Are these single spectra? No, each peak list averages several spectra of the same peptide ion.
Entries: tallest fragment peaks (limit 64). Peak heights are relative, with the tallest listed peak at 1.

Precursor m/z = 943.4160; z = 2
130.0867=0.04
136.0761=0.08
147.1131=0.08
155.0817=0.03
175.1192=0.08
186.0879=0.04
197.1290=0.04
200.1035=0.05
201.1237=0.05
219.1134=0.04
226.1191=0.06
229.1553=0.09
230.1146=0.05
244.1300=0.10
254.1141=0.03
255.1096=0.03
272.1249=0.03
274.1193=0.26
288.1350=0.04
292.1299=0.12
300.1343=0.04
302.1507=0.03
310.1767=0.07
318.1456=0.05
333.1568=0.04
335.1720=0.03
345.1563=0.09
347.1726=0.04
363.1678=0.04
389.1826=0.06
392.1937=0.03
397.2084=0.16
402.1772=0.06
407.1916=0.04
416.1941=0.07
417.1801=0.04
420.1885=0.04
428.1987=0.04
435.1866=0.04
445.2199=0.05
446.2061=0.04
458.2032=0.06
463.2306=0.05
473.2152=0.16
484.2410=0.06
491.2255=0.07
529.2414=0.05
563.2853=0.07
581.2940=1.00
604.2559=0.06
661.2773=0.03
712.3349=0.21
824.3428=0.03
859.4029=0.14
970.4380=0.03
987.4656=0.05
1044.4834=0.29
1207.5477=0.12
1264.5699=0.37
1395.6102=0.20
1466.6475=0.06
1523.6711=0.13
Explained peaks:
m/z 147.1131: y1
m/z 310.1767: y2
m/z 397.2084: y3
m/z 484.2410: y4
m/z 581.2940: y5
m/z 712.3349: y6
m/z 859.4029: y7
m/z 987.4656: y8
m/z 1044.4834: y9
m/z 1207.5477: y10
m/z 1264.5699: y11
m/z 1395.6102: y12
m/z 1466.6475: y13
m/z 1523.6711: y14
m/z 292.1299: b3
m/z 363.1678: b4
m/z 420.1885: b5
m/z 491.2255: b6
m/z 130.0867: y1-NH3
m/z 563.2853: y5-H2O
m/z 970.4380: y8-NH3
m/z 274.1193: b3-H2O
m/z 345.1563: b4-H2O
m/z 402.1772: b5-H2O
m/z 473.2152: b6-H2O
m/z 661.2773: b8-H2O
m/z 824.3428: b9-H2O
m/z 335.1720: a4
m/z 392.1937: a5
m/z 463.2306: a6
m/z 186.0879: int(GQ)
m/z 200.1035: int(AGA)
m/z 219.1134: int(FA)
m/z 254.1141: int(PSS-H2O)
m/z 272.1249: int(PSS)
m/z 333.1568: int(GQF)
m/z 347.1726: int(FAGA)
m/z 435.1866: int(PSSY)
m/z 136.0761: Y immonium
Ranking:
#1 GSFAGAMGYGQFMPSSYK, very high, 99%
Molecular formula: C85H120N20O25S2
Matched intensity: 79%
Bonds covered: 15 of 17
Source protein: Membrane-bound lytic murein transglycosylase B (mltB, P41052)

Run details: Organism(s): Escherichia coli. Fragmentation was carried out by HCD.